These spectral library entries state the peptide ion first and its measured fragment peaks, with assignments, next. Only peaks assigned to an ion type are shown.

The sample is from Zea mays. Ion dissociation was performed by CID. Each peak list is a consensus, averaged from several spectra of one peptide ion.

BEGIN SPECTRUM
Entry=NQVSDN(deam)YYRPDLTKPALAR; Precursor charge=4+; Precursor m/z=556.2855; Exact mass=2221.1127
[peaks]
243.105   7 = b2
282.180   5 = internal PAL
359.240   9 = y3
430.268   26 = y4
510.296   5 = y5-17
521.951   5 = y13(3+)
527.321   100 = y5
627.650   9 = y16(3+)
655.413   18 = y6
660.663   7 = y17(3+)
700.896   16 = y12(2+)
701.388   24 = y12(2+)+i
756.459   16 = y7
782.427   23 = y13(2+)
839.939   27 = y14(2+)
869.542   8 = y8
897.459   13 = y15(2+)
897.949   25 = y15(2+)+i
940.966   33 = y16(2+)
1024.471   7 = b18(2+)
1081.622   10 = y10
END SPECTRUM
Confidence: 99%

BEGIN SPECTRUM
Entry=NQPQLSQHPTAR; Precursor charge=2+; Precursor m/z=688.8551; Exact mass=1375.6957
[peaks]
444.256   21 = y4
515.755   10 = b9(2+)
567.797   100 = y10(2+)
581.307   40 = b5
623.315   14 = y11-17(2+)
680.333   30 = p-17(2+)
709.368   8 = y6
796.398   18 = b7
909.485   54 = y8
1037.553   21 = y9
1134.597   25 = y10
1135.596   27 = y10+i
END SPECTRUM
Confidence: 99%

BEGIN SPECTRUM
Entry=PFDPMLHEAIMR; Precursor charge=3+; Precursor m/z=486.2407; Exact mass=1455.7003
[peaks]
217.128   7 = a2
360.149   10 = b3
378.688   14 = y6(2+)
490.272   11 = y4
500.751   7 = y8(2+)
540.268   6 = y9-18(2+)
549.274   44 = y9(2+)
588.243   14 = b5
606.787   7 = y10(2+)
607.292   9 = y10(2+)+i
619.312   48 = y5
680.312   18 = y11(2+)
756.372   100 = y6
869.452   32 = y7
1000.502   9 = y8
1097.546   9 = y9
END SPECTRUM
Confidence: 99%

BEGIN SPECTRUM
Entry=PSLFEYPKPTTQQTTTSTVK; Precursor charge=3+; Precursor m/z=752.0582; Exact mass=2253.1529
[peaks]
280.161   19 = b3-18
298.170   32 = b3
417.242   22 = a4
445.236   33 = b4
574.278   55 = b5
636.345   22 = y6
646.828   38 = y12(2+)
695.344   16 = b12(2+)
709.344   15 = a6
719.331   17 = b6-18
737.340   73 = b6
737.391   46 = y7
746.042   35 = p-18(3+)
746.378   59 = p-17(3+)
840.931   67 = y15(2+)
865.448   36 = y8
905.452   74 = y16(2+)
962.490   12 = b8
978.985   100 = y17(2+)
993.506   15 = y9
1035.526   55 = y18(2+)
1079.043   48 = y19(2+)
1292.653   15 = y12
END SPECTRUM
Confidence: 99%